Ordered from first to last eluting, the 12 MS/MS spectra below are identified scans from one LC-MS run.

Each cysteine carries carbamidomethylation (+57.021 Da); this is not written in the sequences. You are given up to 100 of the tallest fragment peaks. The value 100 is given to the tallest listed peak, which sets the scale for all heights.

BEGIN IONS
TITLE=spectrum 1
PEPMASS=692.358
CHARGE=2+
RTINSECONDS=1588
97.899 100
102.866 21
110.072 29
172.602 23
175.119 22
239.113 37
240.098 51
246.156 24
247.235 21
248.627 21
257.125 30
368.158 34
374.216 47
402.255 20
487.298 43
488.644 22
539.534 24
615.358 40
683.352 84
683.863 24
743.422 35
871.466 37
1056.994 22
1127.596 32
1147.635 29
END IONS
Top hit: QQQQQQQLQAR, probability 99%
Observed mass: 1382.701 Da
Annotated peaks:
175.119 y1
246.156 y2
374.216 y3
487.298 y4
615.358 y5
743.422 y6
871.466 y7
1127.596 y9
257.125 b2
239.113 b2-H2O
240.098 b2-NH3
368.158 b3-NH3
683.352 parent-H2O^2

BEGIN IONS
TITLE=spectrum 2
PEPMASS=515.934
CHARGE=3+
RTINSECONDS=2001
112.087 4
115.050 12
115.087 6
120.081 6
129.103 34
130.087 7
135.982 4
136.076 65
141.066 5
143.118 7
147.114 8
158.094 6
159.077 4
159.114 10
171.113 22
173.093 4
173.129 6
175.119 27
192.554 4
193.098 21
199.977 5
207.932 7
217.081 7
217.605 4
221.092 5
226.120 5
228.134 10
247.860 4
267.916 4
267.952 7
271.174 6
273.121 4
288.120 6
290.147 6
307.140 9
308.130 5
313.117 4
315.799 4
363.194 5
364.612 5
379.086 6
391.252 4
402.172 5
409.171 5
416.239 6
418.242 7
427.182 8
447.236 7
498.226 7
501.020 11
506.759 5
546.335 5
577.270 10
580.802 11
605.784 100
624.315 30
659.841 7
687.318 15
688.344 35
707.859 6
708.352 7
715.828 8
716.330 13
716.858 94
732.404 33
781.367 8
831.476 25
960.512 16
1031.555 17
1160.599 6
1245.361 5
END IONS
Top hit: IGGASEAEVGEKKDR, probability 99%
Observed mass: 1544.780 Da
Annotated peaks:
175.119 y1
290.147 y2
418.242 y3
546.335 y4
732.404 y6
831.476 y7
416.239 y7^2
960.512 y8
1031.555 y9
1160.599 y10
580.802 y10^2
624.315 y11^2
659.841 y12^2
688.344 y13^2
716.858 y14^2
171.113 b2
228.134 b3
158.094 y1-NH3
273.121 y2-NH3
707.859 y14-H2O^2
708.352 y14-NH3^2
143.118 a2
115.050 int(GG)
141.066 int(AS-H2O)
159.077 int(AS)
217.081 int(SE)
288.120 int(ASE)
112.087 imm R-NH3

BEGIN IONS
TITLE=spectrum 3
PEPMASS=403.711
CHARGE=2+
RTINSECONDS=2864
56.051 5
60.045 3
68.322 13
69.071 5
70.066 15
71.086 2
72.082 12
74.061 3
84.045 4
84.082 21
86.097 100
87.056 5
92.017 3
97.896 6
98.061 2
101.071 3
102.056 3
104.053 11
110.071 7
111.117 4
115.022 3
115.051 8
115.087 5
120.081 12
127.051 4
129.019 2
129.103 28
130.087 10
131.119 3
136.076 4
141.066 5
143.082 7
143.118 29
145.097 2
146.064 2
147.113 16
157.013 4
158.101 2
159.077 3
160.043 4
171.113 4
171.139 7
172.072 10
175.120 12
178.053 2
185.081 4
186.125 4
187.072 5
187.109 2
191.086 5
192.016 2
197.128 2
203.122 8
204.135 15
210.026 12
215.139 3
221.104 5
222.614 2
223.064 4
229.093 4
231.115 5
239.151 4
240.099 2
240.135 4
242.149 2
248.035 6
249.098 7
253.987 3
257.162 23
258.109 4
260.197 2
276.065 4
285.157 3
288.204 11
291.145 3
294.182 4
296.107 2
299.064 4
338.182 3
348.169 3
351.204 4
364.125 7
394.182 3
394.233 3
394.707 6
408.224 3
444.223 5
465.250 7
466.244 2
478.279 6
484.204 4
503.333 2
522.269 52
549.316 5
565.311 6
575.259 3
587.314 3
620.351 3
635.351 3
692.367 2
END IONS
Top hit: GGGIGGGFGK, probability 99%
Taxon: Arabidopsis thaliana
Observed mass: 805.407 Da
Annotated peaks:
147.113 y1
204.135 y2
351.204 y3
408.224 y4
465.250 y5
522.269 y6
635.351 y7
115.051 b2
172.072 b3
285.157 b4
129.103 y1-H2O
130.087 y1-NH3
186.125 y2-H2O
187.109 y2-NH3
338.182 y8-NH3^2
87.056 a2
257.162 a4
394.707 parent-H2O^2
84.082 imm K-NH3
86.097 imm L/I
120.081 imm F

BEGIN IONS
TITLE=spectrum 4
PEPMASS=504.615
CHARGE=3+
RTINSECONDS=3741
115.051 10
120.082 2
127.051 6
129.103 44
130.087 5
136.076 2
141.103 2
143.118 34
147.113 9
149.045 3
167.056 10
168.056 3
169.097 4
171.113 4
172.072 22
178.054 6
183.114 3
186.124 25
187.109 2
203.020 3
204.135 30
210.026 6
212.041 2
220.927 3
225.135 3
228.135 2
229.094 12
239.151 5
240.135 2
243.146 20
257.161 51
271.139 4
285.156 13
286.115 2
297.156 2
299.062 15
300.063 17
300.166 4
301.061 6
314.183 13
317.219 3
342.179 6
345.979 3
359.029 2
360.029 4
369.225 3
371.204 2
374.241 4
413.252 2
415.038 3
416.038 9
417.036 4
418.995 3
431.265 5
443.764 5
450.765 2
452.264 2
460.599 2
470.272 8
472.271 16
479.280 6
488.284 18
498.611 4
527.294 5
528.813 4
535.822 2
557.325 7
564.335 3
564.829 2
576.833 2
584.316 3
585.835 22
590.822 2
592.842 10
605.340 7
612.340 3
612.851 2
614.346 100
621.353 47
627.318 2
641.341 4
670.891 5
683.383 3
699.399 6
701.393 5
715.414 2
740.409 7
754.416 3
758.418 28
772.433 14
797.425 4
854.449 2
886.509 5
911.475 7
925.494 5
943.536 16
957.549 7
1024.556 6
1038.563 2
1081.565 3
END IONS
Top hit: GGGIGGGIGKGGGVGGGIGK, probability 99%
Taxon: Arabidopsis thaliana
Observed mass: 1510.823 Da
Annotated peaks:
147.113 y1
204.135 y2
317.219 y3
374.241 y4
431.265 y5
488.284 y6
701.393 y9
758.418 y10
886.509 y11
443.764 y11^2
943.536 y12
472.271 y12^2
528.813 y13^2
557.325 y14^2
585.835 y15^2
614.346 y16^2
670.891 y17^2
699.399 y18^2
115.051 b2
172.072 b3
285.156 b4
342.179 b5
754.416 b10
925.494 b13
1024.556 b14
129.103 y1-H2O
130.087 y1-NH3
186.124 y2-H2O
187.109 y2-NH3
257.161 a4
314.183 a5
498.611 parent-H2O^3
143.118 int(GI-CO)
171.113 int(GI)
228.135 int(GGI)
243.146 int(GKG)
271.139 int(GGGV)
300.166 int(GKGG)

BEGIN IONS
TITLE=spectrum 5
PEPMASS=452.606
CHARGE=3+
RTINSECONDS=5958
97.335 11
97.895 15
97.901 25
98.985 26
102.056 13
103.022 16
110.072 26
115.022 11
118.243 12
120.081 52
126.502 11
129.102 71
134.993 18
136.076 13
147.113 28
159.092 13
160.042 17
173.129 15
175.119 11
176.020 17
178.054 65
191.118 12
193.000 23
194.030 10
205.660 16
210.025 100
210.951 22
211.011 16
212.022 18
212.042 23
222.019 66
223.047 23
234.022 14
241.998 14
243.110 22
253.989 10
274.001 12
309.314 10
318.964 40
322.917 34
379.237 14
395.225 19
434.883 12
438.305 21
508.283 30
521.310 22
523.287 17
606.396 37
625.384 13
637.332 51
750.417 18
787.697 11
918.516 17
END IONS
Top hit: LKVPPALNQFTK, probability 99%
Observed mass: 1354.796 Da
Annotated peaks:
147.113 y1
395.225 y3
523.287 y4
637.332 y5
750.417 y6
918.516 y8
508.283 y9^2
438.305 b4
606.396 b6
129.102 y1-H2O
379.237 int(PPAL)
120.081 imm F

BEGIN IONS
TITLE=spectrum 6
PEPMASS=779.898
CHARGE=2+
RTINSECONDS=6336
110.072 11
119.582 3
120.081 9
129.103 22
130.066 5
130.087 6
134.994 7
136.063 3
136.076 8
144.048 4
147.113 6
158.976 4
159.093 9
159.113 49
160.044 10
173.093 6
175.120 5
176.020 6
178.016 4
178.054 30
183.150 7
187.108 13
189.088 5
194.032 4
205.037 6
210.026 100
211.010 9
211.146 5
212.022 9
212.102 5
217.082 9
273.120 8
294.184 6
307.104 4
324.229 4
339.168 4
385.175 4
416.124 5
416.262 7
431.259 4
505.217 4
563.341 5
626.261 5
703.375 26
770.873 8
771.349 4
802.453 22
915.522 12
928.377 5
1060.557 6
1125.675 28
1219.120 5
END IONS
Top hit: EGSCPLLVATDVAAR, probability 90%
Observed mass: 1557.781 Da
Annotated peaks:
175.120 y1
416.262 y4
703.375 y7
802.453 y8
915.522 y9
1125.675 y11
563.341 y11^2
416.124 b4-H2O
626.261 b6-H2O
324.229 int(PLL)

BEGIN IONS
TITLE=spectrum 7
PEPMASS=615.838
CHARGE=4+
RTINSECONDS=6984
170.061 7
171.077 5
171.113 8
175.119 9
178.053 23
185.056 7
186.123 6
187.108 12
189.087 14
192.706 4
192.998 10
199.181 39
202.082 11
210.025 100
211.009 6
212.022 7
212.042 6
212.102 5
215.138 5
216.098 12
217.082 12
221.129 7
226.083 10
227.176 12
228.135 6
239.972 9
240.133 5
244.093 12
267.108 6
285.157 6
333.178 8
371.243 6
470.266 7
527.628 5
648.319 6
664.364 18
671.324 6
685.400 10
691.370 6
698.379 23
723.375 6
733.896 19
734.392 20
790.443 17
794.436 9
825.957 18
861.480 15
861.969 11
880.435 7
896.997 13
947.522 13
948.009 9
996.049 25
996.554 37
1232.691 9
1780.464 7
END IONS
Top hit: IINEPTAAAIAYGLDKKATSVGEK, probability 99%
Observed mass: 2459.323 Da
Annotated peaks:
333.178 y3
691.370 y7
1232.691 y12
698.379 y13^2
733.896 y14^2
790.443 y15^2
825.957 y16^2
861.480 y17^2
896.997 y18^2
947.522 y19^2
996.049 y20^2
664.364 y20^3
227.176 b2
470.266 b4
199.181 a2
734.392 y14^2 isotope
996.554 y20^2 isotope

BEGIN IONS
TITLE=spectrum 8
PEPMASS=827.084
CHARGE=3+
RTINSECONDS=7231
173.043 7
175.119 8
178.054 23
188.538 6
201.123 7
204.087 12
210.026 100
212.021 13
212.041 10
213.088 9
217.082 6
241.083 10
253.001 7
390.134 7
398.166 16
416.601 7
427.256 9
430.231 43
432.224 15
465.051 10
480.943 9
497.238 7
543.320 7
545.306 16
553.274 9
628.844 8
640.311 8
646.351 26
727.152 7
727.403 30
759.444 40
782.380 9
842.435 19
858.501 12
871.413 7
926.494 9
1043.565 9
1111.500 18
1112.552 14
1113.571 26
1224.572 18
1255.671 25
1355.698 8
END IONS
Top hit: SSSSVEKNYELPDGQVITIGAER, probability 90%
Taxon: Arabidopsis thaliana
Observed mass: 2478.230 Da
Annotated peaks:
175.119 y1
432.224 y4
545.306 y5
646.351 y6
759.444 y7
858.501 y8
1043.565 y10
1255.671 y12
1111.500 b10
1224.572 b11
398.166 int(PDGQ)
497.238 int(PDGQV)

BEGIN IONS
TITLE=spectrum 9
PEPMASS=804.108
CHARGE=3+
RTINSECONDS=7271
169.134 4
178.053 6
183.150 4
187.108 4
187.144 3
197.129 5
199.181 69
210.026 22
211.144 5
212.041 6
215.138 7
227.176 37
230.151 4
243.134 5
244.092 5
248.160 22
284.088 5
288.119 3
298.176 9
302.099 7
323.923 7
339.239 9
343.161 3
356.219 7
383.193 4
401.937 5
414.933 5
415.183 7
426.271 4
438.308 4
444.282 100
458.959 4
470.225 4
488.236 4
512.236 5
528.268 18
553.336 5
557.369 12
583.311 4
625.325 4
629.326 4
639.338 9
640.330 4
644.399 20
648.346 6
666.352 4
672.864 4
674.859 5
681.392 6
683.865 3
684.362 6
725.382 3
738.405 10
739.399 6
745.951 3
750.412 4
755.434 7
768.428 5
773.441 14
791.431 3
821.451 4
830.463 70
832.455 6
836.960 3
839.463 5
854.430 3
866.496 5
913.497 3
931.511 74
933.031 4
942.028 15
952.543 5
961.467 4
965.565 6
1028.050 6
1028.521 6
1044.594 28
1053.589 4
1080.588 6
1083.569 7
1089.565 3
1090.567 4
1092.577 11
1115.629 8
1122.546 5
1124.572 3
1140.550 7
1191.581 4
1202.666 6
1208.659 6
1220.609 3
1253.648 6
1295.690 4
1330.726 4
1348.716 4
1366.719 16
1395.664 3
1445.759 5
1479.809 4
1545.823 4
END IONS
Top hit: LLEGDPLKVDQSALTGESLPVTK, probability 99%
Observed mass: 2409.302 Da
Annotated peaks:
248.160 y2
444.282 y4
557.369 y5
644.399 y6
773.441 y7
830.463 y8
931.511 y9
1044.594 y10
1115.629 y11
1202.666 y12
1330.726 y13
1445.759 y14
836.960 y16^2
942.028 y18^2
1028.050 y20^2
1092.577 y21^2
227.176 b2
356.219 b3
528.268 b5
625.325 b6
738.405 b7
866.496 b8
965.565 b9
1080.588 b10
1208.659 b11
1295.690 b12
648.346 b12^2
1366.719 b13
683.865 b13^2
1479.809 b14
230.151 y2-H2O
426.271 y4-H2O
755.434 y7-H2O
913.497 y9-H2O
933.031 y18-H2O^2
1083.569 y21-H2O^2
639.338 b12-H2O^2
1348.716 b13-H2O
674.859 b13-H2O^2
199.181 a2
169.134 int(PV-CO)
183.150 int(PL-CO)
187.144 int(LT-CO)
197.129 int(PV)
211.144 int(PL)
215.138 int(LT)
243.134 int(LE)
244.092 int(DQ)
284.088 int(EGD-H2O)
288.119 int(TGE)
298.176 int(SLP)
302.099 int(EGD)
339.239 int(PLK)
343.161 int(VDQ)
383.193 int(GDPL)
415.183 int(LEGD)
438.308 int(PLKV)
553.336 int(PLKVD)
681.392 int(PLKVDQ)

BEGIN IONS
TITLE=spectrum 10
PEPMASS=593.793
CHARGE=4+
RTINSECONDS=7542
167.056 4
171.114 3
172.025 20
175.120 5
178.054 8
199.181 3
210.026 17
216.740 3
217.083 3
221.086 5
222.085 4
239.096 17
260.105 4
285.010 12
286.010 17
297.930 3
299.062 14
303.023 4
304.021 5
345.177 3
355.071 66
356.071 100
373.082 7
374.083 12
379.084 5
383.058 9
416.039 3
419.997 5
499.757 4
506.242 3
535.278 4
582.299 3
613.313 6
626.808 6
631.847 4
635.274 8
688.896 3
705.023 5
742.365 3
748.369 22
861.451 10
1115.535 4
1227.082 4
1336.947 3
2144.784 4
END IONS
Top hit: MQTGFGADRIPEAHILEMAER, probability 90%
Observed mass: 2371.143 Da
Annotated peaks:
175.120 y1
506.242 y4
635.274 y5
748.369 y6
861.451 y7
499.757 y8^2
535.278 y9^2
705.023 y19^3
260.105 b2

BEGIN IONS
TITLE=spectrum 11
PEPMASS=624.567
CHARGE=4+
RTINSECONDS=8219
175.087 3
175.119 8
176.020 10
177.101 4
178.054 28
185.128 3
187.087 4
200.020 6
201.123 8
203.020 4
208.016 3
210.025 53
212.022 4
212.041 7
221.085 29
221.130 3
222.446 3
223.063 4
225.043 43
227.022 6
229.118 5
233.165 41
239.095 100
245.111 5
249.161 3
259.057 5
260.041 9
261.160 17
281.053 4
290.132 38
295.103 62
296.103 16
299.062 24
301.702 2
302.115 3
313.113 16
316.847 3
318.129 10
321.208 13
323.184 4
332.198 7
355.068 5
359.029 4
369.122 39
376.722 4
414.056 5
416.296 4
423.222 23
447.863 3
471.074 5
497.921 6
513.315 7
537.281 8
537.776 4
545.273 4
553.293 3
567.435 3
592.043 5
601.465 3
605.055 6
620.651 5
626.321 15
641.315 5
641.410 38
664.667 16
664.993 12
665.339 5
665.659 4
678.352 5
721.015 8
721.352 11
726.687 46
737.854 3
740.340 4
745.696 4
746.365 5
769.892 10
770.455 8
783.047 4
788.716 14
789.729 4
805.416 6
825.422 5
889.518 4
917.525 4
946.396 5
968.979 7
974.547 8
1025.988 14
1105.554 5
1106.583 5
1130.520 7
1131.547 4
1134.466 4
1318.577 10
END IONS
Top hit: FLALDEADRMLDMGFEPQIRK, probability 90%
Observed mass: 2494.239 Da
Annotated peaks:
416.296 y3
641.410 y5
321.208 y5^2
770.455 y6
917.525 y7
974.547 y8
553.293 y9^2
1025.988 y17^2
745.696 y19^3
261.160 b2
332.198 b3
376.722 y6-H2O^2
233.165 a2

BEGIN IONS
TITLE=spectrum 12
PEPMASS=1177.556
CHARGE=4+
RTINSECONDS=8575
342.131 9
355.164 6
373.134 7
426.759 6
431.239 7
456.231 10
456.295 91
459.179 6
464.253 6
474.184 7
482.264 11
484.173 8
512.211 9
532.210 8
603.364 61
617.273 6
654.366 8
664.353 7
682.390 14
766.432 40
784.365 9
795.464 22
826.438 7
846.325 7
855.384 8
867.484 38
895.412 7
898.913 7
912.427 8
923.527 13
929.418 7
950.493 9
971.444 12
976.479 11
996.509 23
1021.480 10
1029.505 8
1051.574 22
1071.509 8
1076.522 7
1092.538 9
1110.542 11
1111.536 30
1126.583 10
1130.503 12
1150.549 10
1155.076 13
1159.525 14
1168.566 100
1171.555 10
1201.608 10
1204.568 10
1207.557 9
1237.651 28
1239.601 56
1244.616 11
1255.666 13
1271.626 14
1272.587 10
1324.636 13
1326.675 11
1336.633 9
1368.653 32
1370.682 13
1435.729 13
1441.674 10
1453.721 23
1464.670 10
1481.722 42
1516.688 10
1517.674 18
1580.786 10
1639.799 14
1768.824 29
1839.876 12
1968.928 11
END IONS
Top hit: [-17.0265]-QKLESLLQQWSEWEAEQNSLSEDQEQVLEAGDETYFPALR, probability 99%
Observed mass: 4706.195 Da
Annotated peaks:
456.295 y4
603.364 y5
766.432 y6
867.484 y7
996.509 y8
1111.536 y9
1168.566 y10
1239.601 y11
1368.653 y12
1481.722 y13
1580.786 y14
482.264 b4
682.390 b6
795.464 b7
923.527 b8
1051.574 b9
1237.651 b10
1453.721 b12
1639.799 b13
1768.824 b14
1839.876 b15
1968.928 b16
1150.549 y10-H2O
464.253 b4-H2O
1435.729 b12-H2O
373.134 int(EDQ)
459.179 int(EQNS)

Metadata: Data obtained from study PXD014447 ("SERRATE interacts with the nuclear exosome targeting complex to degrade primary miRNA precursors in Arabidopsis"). Organism(s): Arabidopsis thaliana. Co-immunoprecipitation with tagged NEXT complex subunits (ZCCHC8A, ZCCHC8B, RBM7) and SERRATE from Arabidopsis flowers was used to identify interaction partners, compared with control IPs in wild-type Col-0. The study tests whether SERRATE recruits the nuclear exosome targeting complex to degrade primary miRNA precursors. The protein sample was treated with trypsin for digestion. Data acquired on Q Exactive.